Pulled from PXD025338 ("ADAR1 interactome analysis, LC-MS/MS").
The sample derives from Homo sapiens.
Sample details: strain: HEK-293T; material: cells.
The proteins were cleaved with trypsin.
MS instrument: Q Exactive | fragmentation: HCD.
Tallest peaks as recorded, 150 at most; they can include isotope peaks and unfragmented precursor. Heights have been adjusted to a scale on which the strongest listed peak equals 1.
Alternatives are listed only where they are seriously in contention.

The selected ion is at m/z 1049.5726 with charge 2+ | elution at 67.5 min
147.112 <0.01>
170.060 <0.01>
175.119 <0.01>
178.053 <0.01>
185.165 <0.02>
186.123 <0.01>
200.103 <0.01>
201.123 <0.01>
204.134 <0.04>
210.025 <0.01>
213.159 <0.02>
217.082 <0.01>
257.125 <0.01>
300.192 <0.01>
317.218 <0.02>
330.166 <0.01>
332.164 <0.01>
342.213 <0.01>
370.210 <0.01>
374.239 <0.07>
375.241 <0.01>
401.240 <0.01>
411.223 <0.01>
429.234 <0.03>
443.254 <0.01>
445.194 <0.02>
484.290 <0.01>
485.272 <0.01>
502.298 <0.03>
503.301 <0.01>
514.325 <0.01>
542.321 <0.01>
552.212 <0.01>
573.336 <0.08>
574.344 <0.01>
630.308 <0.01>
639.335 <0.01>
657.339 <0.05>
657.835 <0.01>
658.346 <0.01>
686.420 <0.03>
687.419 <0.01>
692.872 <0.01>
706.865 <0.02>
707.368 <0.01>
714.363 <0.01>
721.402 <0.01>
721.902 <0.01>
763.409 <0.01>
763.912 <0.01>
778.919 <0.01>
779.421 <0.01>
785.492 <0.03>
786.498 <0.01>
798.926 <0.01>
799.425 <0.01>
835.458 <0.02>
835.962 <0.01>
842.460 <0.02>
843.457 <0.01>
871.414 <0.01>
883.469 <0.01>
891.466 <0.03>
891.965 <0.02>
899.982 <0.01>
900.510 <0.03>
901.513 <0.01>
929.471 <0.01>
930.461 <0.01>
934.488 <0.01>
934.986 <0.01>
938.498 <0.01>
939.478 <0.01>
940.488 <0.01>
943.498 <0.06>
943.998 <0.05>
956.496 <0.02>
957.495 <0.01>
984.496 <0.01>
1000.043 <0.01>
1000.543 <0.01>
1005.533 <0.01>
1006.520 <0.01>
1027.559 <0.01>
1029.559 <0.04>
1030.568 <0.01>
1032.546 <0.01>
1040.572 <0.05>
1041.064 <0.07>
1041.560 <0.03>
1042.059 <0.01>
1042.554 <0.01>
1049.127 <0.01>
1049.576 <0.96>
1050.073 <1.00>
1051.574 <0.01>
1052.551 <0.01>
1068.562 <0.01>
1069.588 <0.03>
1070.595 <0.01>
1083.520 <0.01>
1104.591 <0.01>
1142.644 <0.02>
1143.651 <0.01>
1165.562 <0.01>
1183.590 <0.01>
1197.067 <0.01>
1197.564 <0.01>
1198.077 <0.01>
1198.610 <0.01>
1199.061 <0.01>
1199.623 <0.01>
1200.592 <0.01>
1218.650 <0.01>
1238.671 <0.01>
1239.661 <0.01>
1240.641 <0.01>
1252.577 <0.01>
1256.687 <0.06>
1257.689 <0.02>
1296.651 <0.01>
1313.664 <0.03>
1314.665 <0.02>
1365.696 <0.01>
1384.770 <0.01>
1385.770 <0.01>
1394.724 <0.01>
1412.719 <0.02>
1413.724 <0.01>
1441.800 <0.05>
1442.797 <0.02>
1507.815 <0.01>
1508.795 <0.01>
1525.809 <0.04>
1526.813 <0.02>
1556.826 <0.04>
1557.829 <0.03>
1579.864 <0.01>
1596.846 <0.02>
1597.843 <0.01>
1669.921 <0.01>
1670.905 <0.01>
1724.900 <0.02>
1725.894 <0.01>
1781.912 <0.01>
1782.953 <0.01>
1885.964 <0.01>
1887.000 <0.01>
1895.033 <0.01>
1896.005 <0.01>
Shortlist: {"VISELN(+0.98)GKNIEDVIAQGIGK": "99%"}
PTMs: deamidation on N6 | Molecular formula: C91H156N24O32 | Intensity explained: 93% | Source protein: Large ribosomal subunit protein P2 (RPLP2, P05387) | Precursor neutral mass: 2097.131 Da
Annotated peaks: 147.112 [y1]; 204.134 [y2]; 317.218 [y3]; 374.239 [y4]; 502.298 [y5]; 573.336 [y6]; 686.420 [y7]; 785.492 [y8]; 900.510 [y9]; 1029.559 [y10]; 1142.644 [y11]; 1256.687 [y12]; 1384.770 [y13]; 1441.800 [y14]; 721.402 [y14(2+)]; 1556.826 [y15]; 778.919 [y15(2+)]; 1669.921 [y16]; 835.458 [y16(2+)]; 899.982 [y17(2+)]; 1885.964 [y18]; 943.498 [y18(2+)]; 1000.043 [y19(2+)]; 213.159 [b2]; 300.192 [b3]; 429.234 [b4]; 542.321 [b5]; 657.339 [b6]; 714.363 [b7]; 842.460 [b8]; 956.496 [b9]; 1069.588 [b10]; 1313.664 [b12]; 1412.719 [b13]; 706.865 [b13(2+)]; 1525.809 [b14]; 763.409 [b14(2+)]; 1596.846 [b15]; 798.926 [b15(2+)]; 1724.900 [b16]; 1781.912 [b17]; 891.466 [b17(2+)]; 1895.033 [b18]; 186.123 [y2-H2O]; 485.272 [y5-NH3]; 1238.671 [y12-H2O]; 1239.661 [y12-NH3]; 934.488 [y18-H2O(2+)]; 411.223 [b4-H2O]; 639.335 [b6-H2O]; 938.498 [b9-H2O]; 939.478 [b9-NH3]; 1051.574 [b10-H2O]; 1052.551 [b10-NH3]; 1394.724 [b13-H2O]; 1507.815 [b14-H2O]; 1508.795 [b14-NH3]; 185.165 [a2]; 401.240 [a4]; 514.325 [a5]; 1040.572 [precursor-H2O(2+)]; 1041.064 [precursor-NH3(2+)]; 1049.576 [precursor(2+)]; 200.103 [internal AQ]; 201.123 [internal IS]; 217.082 [internal SE]; 257.125 [internal AQG]; 330.166 [internal ISE]; 370.210 [internal IAQG]; 445.194 [internal SELN(+0.98)]; 375.241 [y4 isotope]; 503.301 [y5 isotope]; 574.344 [y6 isotope]; 658.346 [b6 isotope]; 687.419 [y7 isotope]; 707.368 [b13(2+) isotope]; 721.902 [y14(2+) isotope]; 763.912 [b14(2+) isotope]; 779.421 [y15(2+) isotope]; 786.498 [y8 isotope]; 835.962 [y16(2+) isotope]; 843.457 [b8 isotope]; 891.965 [b17(2+) isotope]; 901.513 [y9 isotope]; 934.986 [y18-H2O(2+) isotope]; 943.998 [y18(2+) isotope]; 957.495 [b9 isotope]; 1000.543 [y19(2+) isotope]; 1030.568 [y10 isotope]; 1041.560 [precursor-NH3(2+) isotope]; 1042.059 [precursor-NH3(2+) 2nd isotope]; 1042.554 [precursor-NH3(2+) 3rd isotope]; 1050.073 [precursor(2+) isotope]; 1070.595 [b10 isotope]; 1143.651 [y11 isotope]; 1257.689 [y12 isotope]; 1314.665 [b12 isotope]; 1385.770 [y13 isotope]; 1413.724 [b13 isotope]; 1442.797 [y14 isotope]; 1526.813 [b14 isotope]; 1557.829 [y15 isotope]; 1597.843 [b15 isotope]; 1725.894 [b16 isotope]